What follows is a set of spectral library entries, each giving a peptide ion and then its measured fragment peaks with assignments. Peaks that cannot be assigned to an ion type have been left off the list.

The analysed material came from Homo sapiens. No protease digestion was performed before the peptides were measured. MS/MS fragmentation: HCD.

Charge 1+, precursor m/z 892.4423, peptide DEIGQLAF
217.081 = 20 a(2)
237.124 = 14 y(2)
245.076 = 100 b(2)
330.166 = 11 a(3)
358.160 = 51 b(3)
415.182 = 19 b(4)
543.244 = 24 b(5)
656.321 = 13 b(6)
Certainty: firm

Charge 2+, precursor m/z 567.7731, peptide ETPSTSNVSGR
157.097 = 9 int(PS-CO)
185.093 = 27 int(PS)
203.102 = 9 a(2)
213.089 = 4 b(2)-H2O
231.097 = 8 b(2)
232.139 = 4 y(2)
310.142 = 5 b(3)-H2O
319.173 = 12 y(3)
351.680 = 6 y(7)-H2O++
418.242 = 6 y(4)
452.728 = 100 y(9)++
532.282 = 8 y(5)
619.319 = 26 y(6)
720.362 = 32 y(7)
789.392 = 4 y(8)-H2O
807.390 = 35 y(8)
904.450 = 63 y(9)
Certainty: firm

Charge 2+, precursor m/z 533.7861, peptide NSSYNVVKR
136.075 = 20 immonium Y
174.087 = 39 a(2)
175.118 = 21 y(1)
202.082 = 45 b(2)
271.103 = 19 b(3)-H2O
389.731 = 16 y(6)++
402.280 = 25 y(3)
424.238 = 11 y(7)-H2O++
433.246 = 16 y(7)++
433.750 = 16 y(7)++ 13C
476.769 = 44 y(8)++
501.349 = 22 y(4)
598.360 = 11 y(5)-NH3
615.395 = 58 y(5)
778.460 = 71 y(6)
865.489 = 100 y(7)
952.516 = 22 y(8)
Certainty: firm